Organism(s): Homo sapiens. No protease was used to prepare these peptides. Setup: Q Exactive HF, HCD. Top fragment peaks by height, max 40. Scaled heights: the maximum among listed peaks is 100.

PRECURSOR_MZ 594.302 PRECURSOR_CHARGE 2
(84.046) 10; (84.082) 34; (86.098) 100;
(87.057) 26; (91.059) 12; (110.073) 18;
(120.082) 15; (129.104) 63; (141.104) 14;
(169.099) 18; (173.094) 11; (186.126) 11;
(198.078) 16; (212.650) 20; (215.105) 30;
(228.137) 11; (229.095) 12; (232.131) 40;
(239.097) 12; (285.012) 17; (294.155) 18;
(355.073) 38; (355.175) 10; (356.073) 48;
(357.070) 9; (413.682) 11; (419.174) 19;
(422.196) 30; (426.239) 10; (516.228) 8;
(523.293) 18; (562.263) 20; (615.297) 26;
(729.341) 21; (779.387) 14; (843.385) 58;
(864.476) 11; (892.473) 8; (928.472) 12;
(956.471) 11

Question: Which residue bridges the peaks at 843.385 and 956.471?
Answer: The residue mass of leucine or isoleucine (L/I) is 113.084, which matches the gap of 113.086.

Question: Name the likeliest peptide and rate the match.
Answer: RM(ox)DPVNNINV - 99%

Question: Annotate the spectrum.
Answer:
m/z 86.098: L/I immonium
m/z 87.057: N immonium
m/z 215.105: y2-NH3
m/z 232.131: y2
m/z 355.175: b3-CH4SO
m/z 413.682: b7-NH3²⁺
m/z 419.174: b3
m/z 422.196: b7²⁺
m/z 516.228: b4
m/z 615.297: b5
m/z 729.341: b6
m/z 779.387: b7-CH4SO
m/z 843.385: b7
m/z 892.473: b8-CH4SO
m/z 928.472: a8
m/z 956.471: b8

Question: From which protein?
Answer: Lipopolysaccharide-responsive and beige-like anchor protein (LRBA, P50851), residues 238 to 247.

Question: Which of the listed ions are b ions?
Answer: b3, b4, b5, b6, b7 and b8.

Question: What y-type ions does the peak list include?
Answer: y2.

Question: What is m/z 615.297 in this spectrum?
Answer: It is b5 at m/z 615.297: the first 5 residues (RMDPV), charge 1+.